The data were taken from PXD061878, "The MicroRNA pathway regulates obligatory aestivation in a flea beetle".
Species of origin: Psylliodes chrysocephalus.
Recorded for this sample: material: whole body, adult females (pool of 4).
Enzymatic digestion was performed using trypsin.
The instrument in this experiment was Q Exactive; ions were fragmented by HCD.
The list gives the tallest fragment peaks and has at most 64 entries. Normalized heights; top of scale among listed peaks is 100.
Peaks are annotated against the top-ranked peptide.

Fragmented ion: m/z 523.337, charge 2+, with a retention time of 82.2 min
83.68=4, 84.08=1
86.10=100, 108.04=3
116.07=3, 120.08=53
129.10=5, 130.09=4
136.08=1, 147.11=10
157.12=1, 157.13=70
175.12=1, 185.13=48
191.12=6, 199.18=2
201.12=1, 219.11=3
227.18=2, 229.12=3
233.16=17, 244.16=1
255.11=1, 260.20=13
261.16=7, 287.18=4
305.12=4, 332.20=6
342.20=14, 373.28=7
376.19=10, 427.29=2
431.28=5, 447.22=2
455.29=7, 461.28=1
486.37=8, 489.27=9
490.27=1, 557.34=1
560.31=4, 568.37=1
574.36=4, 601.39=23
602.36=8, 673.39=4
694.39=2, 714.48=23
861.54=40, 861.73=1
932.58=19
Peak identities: y1 +K 147.11, y2 +L 260.20, y3 +L 373.28, y4 +L 486.37, y5 +D 601.39, y6 +L 714.48, y7 +F 861.54, y7 2+ 431.28, y8 +A 932.58, b2 +LA 185.13, b3 +F 332.20, b5 +LD 560.31, b6 +L 673.39, y1-H2O 129.10, y1-NH3 130.09, a2 157.13, AF-CO internal 191.12, LL-CO internal 199.18, LD-CO internal 201.12, AF internal 219.11, LL internal 227.18, LD internal 229.12, FL-CO internal 233.16, FL internal 261.16, LDL internal 342.20, FLD internal 376.19, AFLD internal 447.22, LDLL internal 455.29, FLDL internal 489.27, Imm-K-NH3 84.08, Imm-L/I 86.10, Imm-F 120.08
Best candidate: LAFLDLLLK, 99%
Mods: none
Formula: C52H88N10O12
Monoisotopic mass: 1044.6583 Da
Bond coverage: 8 of 8
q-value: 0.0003
Neutral mass: 1044.659 Da
Stretches of unproven order: none